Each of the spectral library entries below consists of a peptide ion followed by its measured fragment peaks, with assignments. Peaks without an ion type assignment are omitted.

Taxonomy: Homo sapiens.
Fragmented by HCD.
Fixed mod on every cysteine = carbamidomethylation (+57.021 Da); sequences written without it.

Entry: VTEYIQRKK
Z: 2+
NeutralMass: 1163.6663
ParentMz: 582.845
masses: [1065.6163, 1018.5781, 964.5688, 947.5419, 946.5544, 890.4855, 835.5240, 672.4596, 655.4364, 573.8405, 559.3738, 542.3521, 533.3121, 524.3096, 493.2321, 482.7876, 473.7825, 465.2405, 431.3163, 418.2650, 413.2655, 394.1641, 330.1693, 312.1586, 275.2102, 231.0997, 213.0888, 203.1052, 201.1258, 183.1148, 173.1304, 147.1145, 136.0772, 130.0878, 129.1038]
heights: [29, 24, 83, 11, 8, 6, 89, 59, 7, 28, 50, 7, 100, 8, 11, 39, 18, 7, 14, 27, 6, 11, 11, 34, 7, 15, 6, 12, 30, 36, 43, 17, 15, 13, 24]
ann: ["y8", "b8", "y7", "y7-17", "y7-18", "b7", "y6", "y5", "y5-17", "precursor-18^2", "y4", "y4-17", "y8^2", "y8-18^2", "b4", "y7^2", "y7-18^2", "a4", "y3", "y6^2", "QRK internal", "TEY internal", "b3", "b3-18", "y2", "TE internal", "TE-18 internal", "TE-28 internal", "b2", "b2-18", "a2", "y1", "immonium Y", "y1-17", "y1-18"]
ID confidence: 99%

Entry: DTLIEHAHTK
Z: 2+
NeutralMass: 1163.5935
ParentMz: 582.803
masses: [948.5226, 917.4437, 835.4409, 817.4282, 780.3858, 722.3561, 704.3515, 593.3145, 575.3079, 573.7939, 525.2894, 475.2074, 474.7674, 456.2550, 443.2519, 438.2403, 418.2229, 385.2174, 367.2043, 330.1666, 312.1551, 248.1597, 239.1139, 217.0816, 215.1387, 209.1033, 199.0710, 189.0865, 187.1437, 147.1127, 130.0861, 129.1023]
heights: [30, 10, 89, 10, 21, 100, 52, 66, 20, 23, 13, 13, 37, 33, 9, 7, 10, 41, 11, 47, 87, 35, 9, 54, 13, 12, 22, 42, 9, 40, 69, 53]
ann: ["y8", "b8", "y7", "y7-18", "b7", "y6", "y6-18", "y5", "y5-18", "precursor-18^2", "y9^2", "EHAH internal", "y8^2", "y4", "b4", "y4-18", "y7^2", "y3", "y3-18", "b3", "b3-18", "y2", "HT internal", "b2", "TL internal", "HA internal", "b2-18", "a2", "TL-28 internal", "y1", "y1-17", "y1-18"]
ID confidence: 99%

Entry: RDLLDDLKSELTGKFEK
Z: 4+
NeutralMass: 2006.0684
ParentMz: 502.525
masses: [1038.5465, 969.5395, 841.4426, 822.4702, 755.8954, 755.3908, 728.3575, 709.3881, 697.8809, 691.3715, 650.3488, 649.8530, 640.3686, 613.3301, 608.3398, 593.3094, 583.8245, 575.3172, 574.8168, 551.3148, 528.7877, 519.7781, 511.2747, 510.7747, 498.2981, 498.0224, 470.3096, 465.5894, 458.2604, 434.2392, 427.2464, 423.2233, 411.7397, 389.5531, 385.2192, 357.2237, 355.1976, 304.6729, 276.1556, 272.1352, 258.1454, 242.1867, 231.0619, 217.0817, 189.0870, 186.1234, 147.1127, 130.0862, 129.1023, 120.0810]
heights: [12, 4, 34, 8, 9, 9, 100, 30, 4, 4, 5, 4, 6, 31, 31, 21, 27, 6, 4, 5, 5, 31, 6, 5, 17, 16, 5, 9, 5, 5, 28, 21, 4, 4, 46, 5, 8, 6, 8, 15, 7, 5, 4, 12, 6, 9, 18, 16, 97, 12]
ann: ["y9", "b8", "b7", "y7", "y13^2 M+1", "y13^2", "b6", "y6", "y12^2", "y6-18", "b11^2 M+1", "b11^2", "y11^2", "b5", "y5", "b10^2", "y10^2", "y10-17^2", "y10-18^2", "y4", "b9^2", "y9^2", "y9-18^2 M+1", "y9-18^2", "b4", "precursor-18^4", "a4", "y12^3", "LKSE internal", "TGKF internal", "y11^3", "y3", "y7^2", "y10^3", "b3", "a3", "y6^2", "y5^2", "y2", "b2", "y2-18", "LK internal", "DD internal", "SE internal", "SE-28 internal", "GK internal", "y1", "y1-17", "y1-18", "immonium F"]
ID confidence: 99%

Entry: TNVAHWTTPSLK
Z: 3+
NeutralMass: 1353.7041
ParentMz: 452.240
masses: [832.4578, 646.3773, 627.3292, 618.8179, 570.3125, 545.3264, 520.7764, 485.2600, 444.2802, 426.2710, 395.1816, 347.2278, 324.1437, 308.1704, 296.1499, 260.1961, 222.6435, 216.0970, 214.1181, 209.1032, 199.0707, 198.0865, 186.1232, 185.0915, 181.1079, 167.0806, 159.0911, 147.1124, 130.0860, 129.1021, 110.0712]
heights: [46, 33, 6, 14, 6, 17, 18, 43, 63, 6, 10, 13, 18, 20, 10, 21, 16, 50, 11, 46, 14, 11, 17, 11, 6, 6, 41, 52, 39, 54, 100]
ann: ["y7", "y6", "y11^2", "y11-17^2", "y10^2", "y5", "y9^2", "y8^2", "y4", "y4-18", "AHW internal", "y3", "HW internal", "VAH internal", "HW-28 internal", "y2", "y4^2", "b2", "NV internal", "AH internal", "b2-17", "b2-18", "NV-28 internal", "PS internal", "AH-28 internal", "PS-18 internal", "immonium W", "y1", "y1-17", "y1-18", "immonium H"]
ID confidence: 99%

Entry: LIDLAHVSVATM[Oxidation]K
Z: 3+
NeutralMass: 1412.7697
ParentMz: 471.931
masses: [888.4628, 824.4577, 751.4016, 687.4056, 652.3364, 651.3504, 650.8528, 618.8489, 594.3100, 588.3355, 565.3045, 562.3095, 536.7924, 504.7953, 480.2551, 466.2389, 444.7337, 437.2144, 412.7362, 395.1954, 342.2012, 322.1870, 308.1721, 294.1481, 258.1441, 240.1339, 230.1501, 227.1754, 199.1807, 147.1129, 130.0865, 129.1025, 110.0717]
heights: [6, 10, 17, 17, 22, 7, 6, 8, 19, 20, 5, 22, 6, 6, 9, 10, 15, 21, 20, 9, 7, 6, 6, 12, 10, 5, 10, 15, 100, 24, 14, 52, 59]
ann: ["y8", "y8-64", "y7", "y7-64", "y6", "y12^2 M+1", "y12^2", "y12-64^2", "y11^2", "y6-64", "y5", "y11-64^2", "y10^2", "y10-64^2", "y9^2", "y4", "y8^2", "DLAH internal", "y8-64^2", "y3", "b3", "LAH internal", "AHV internal", "y2", "SVA internal", "SVA-18 internal", "y2-64", "b2", "a2", "y1", "y1-17", "y1-18", "immonium H"]
ID confidence: 99%

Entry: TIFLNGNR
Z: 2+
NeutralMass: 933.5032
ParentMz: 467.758
masses: [720.3768, 703.3513, 573.3093, 556.2855, 460.2252, 443.1964, 375.2043, 362.2061, 360.6909, 346.1828, 261.1591, 233.1642, 215.1387, 197.1284, 187.1438, 175.1190, 158.0923, 120.0808]
heights: [100, 6, 26, 2, 28, 4, 1, 4, 2, 6, 4, 11, 24, 1, 90, 6, 1, 16]
ann: ["y6", "y6-17", "y5", "y5-17", "y4", "y4-17", "FLN internal", "b3", "y6^2", "y3", "IF internal", "IF-28 internal", "b2", "b2-18", "a2", "y1", "y1-17", "immonium F"]
ID confidence: 99%